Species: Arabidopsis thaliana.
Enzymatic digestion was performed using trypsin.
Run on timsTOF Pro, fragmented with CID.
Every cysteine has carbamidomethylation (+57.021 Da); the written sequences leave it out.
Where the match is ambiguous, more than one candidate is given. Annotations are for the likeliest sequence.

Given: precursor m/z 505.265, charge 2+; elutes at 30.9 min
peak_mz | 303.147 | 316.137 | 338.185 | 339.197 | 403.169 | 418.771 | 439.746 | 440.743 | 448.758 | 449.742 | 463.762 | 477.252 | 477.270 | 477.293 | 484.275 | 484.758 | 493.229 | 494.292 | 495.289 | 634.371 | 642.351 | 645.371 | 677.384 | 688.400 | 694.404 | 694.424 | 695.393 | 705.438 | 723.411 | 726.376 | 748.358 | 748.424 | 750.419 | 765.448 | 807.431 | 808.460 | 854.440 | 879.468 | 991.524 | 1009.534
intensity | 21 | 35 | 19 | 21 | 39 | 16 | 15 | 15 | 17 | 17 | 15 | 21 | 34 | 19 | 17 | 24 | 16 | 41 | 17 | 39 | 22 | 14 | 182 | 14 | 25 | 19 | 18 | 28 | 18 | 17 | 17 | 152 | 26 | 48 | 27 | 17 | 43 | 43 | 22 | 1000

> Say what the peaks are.
y(3) +YRR = 494.292, y(5) +SL = 694.404, y(6) +A = 765.448, b(3) +[Acetyl]-AMA = 316.137, b(4) +S = 403.169, y(5)-NH3 = 677.384, y(5)-NH3^2 = 339.197, y(6)-NH3 = 748.424, y(7)-NH3 = 879.468, y(7)-H2O^2 = 439.746, prec = 1009.534

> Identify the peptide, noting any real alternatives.
[Acetyl]-AMASLYRR [very strong, 99%]